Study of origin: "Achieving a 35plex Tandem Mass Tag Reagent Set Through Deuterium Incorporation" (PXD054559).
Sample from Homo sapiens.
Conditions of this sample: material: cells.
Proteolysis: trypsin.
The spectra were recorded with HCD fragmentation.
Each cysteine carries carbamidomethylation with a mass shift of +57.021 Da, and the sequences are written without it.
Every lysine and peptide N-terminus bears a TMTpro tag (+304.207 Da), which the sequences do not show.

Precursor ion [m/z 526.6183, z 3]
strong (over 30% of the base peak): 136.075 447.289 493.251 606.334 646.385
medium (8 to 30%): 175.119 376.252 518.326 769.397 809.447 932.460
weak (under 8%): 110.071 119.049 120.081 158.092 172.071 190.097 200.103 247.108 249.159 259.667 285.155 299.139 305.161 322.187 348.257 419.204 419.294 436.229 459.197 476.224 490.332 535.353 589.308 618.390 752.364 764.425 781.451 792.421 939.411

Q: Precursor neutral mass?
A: From (m/z − 1.00728) × 3 we get 1576.833 Da.

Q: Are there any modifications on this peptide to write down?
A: The answer is no.

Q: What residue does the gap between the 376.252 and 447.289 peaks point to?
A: The residue mass of alanine (A) is 71.037, which matches the gap of 71.037.

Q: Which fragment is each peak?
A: 175.119: y1; 322.187: y2; 436.229: y3; 493.251: y4; 606.334: y5; 769.397: y6; 932.460: y7; 376.252: b1; 447.289: b2; 518.326: b3; 646.385: b4; 809.447: b5; 158.092: y1-NH3; 305.161: y2-NH3; 419.204: y3-NH3; 476.224: y4-NH3; 589.308: y5-NH3; 752.364: y6-NH3; 792.421: b5-NH3; 348.257: a1; 419.294: a2; 490.332: a3; 618.390: a4; 781.451: a5; 172.071: internal GN; 200.103: internal AQ; 285.155: internal LGN; 120.081: immonium F; 136.075: immonium Y

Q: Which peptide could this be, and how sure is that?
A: AAAQYYLGNFR
ID confidence: 99%

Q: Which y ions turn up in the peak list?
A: y1, y2, y3, y4, y5, y6 and y7.